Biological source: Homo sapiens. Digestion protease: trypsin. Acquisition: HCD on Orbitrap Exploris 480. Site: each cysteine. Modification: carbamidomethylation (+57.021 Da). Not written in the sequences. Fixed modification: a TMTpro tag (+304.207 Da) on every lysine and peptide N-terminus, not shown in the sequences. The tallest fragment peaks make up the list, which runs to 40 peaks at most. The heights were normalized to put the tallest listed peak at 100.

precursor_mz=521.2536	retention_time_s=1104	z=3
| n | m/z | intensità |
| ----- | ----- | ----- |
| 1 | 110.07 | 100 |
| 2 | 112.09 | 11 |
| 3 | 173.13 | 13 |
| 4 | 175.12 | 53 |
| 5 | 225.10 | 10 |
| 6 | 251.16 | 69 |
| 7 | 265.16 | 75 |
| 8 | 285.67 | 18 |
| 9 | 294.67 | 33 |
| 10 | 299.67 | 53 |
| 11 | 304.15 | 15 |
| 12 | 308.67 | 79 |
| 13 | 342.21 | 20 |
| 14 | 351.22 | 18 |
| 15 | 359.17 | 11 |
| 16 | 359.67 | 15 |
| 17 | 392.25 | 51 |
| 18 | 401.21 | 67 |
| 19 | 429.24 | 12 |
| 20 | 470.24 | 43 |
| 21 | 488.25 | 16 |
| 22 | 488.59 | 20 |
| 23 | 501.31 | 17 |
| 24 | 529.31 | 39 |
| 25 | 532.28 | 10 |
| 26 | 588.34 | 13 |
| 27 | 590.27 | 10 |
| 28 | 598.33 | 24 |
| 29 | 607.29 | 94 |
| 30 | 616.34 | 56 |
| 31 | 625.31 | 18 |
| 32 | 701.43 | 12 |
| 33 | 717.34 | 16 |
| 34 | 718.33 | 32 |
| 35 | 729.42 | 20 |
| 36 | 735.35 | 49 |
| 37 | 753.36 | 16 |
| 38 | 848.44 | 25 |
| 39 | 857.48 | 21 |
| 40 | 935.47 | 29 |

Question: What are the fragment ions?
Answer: 175.12: y1 +R; 401.21: y3 +PE; 392.25: b1 +S; 529.31: b2 +H; 265.16: b2++; 616.34: b3 +S; 308.67: b3++; 729.42: b4 +I; 857.48: b5 +Q; 429.24: b5++; 470.24: y4-H3PO4; 607.29: y5-H3PO4; 304.15: y5-H3PO4++; 735.35: y6-H3PO4; 848.44: y7-H3PO4; 935.47: y8-H3PO4; 598.33: b3-H2O; 299.67: b3-H2O++; 532.28: b7-H3PO4++; 501.31: a2; 588.34: a3; 701.43: a4; 488.59: prec-H3PO4+++; 225.10: internal HS; 110.07: imm H; 112.09: imm R-NH3

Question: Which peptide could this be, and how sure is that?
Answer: SHSIQHS(ph)PER
Conf.: very strong

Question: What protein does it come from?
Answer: Bcl-2-associated transcription factor 1 (BCLAF1, Q9NYF8), residues 262 to 271.

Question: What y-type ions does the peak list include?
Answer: y1 and y3.

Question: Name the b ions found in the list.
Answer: b1, b2, b3, b4 and b5.

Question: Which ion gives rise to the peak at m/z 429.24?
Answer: You are looking at b5++ at m/z 429.24, which corresponds to the first 5 residues (SHSIQ), charge 2+.